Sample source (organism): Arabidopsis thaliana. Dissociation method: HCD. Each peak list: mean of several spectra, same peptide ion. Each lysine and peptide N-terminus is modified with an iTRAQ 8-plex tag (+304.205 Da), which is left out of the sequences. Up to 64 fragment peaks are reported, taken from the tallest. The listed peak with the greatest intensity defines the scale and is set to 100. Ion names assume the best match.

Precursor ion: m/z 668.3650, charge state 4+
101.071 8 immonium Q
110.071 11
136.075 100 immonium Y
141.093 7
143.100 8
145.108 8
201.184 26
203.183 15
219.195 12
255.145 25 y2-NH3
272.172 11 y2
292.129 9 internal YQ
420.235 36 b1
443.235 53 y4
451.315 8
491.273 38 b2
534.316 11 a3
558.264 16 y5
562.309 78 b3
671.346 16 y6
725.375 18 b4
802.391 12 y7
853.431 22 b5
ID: DAAYQIIKDELMLDGNPR
Chance of being right: 0.99
Elemental formula: C103[13C]14H192N30[15N]2O36S
Monoisotopic mass: 2669.4308 Da
Share of listed intensity explained: 83%